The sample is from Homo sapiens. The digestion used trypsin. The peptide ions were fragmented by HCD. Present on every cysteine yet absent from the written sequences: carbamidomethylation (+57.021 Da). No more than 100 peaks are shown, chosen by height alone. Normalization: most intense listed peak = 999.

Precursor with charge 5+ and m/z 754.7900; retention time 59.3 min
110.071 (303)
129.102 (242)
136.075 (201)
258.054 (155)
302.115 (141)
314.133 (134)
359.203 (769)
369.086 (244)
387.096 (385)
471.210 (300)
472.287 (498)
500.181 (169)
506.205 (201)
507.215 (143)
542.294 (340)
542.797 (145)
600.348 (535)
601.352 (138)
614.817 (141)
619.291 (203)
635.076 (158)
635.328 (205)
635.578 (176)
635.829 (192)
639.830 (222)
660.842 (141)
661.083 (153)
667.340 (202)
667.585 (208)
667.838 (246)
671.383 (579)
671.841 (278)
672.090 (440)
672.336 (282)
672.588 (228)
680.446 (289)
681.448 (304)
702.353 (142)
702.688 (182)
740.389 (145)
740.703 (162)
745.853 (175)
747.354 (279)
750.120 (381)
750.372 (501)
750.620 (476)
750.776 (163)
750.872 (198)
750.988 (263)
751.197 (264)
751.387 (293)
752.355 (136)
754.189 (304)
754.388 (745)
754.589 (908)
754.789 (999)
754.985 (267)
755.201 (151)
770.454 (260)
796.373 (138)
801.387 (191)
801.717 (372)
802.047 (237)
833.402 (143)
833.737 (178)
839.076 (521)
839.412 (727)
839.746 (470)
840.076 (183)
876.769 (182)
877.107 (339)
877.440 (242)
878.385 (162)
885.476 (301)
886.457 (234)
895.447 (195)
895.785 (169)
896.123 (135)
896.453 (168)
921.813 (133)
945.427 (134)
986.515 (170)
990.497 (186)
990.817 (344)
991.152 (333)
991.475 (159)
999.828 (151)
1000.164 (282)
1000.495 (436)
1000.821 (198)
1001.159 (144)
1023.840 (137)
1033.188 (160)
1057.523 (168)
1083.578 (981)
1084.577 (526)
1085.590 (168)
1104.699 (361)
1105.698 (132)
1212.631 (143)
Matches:
- MVNYIQMKLDLERETIELVHTEPTDVAQLPSR as its M+1 isotope (prob. 50%)
- MVN[+0.9840]YIQMKLDLERETIELVHTEPTDVAQLPSR (prob. 25%)
- MVNYIQ[+0.9840]MKLDLERETIELVHTEPTDVAQLPSR (prob. 10%)
Organism: Homo sapiens
Assignments for the leading candidate: imm H 110.071, imm Y 136.075, PTD internal 314.133, y3 359.203, y4 472.287, y10++ 542.294, y10++ isotope 542.797, y5 600.348, y5 isotope 601.352, y6 671.383, prec-H2O^5 750.988, prec^5 754.589, prec^5 isotope 754.789, prec^5 2nd isotope 754.985, y7 770.454, y8 885.476, y9 986.515, b8-H2O 990.497, y10 1083.578, y10 isotope 1084.577, y11 1212.631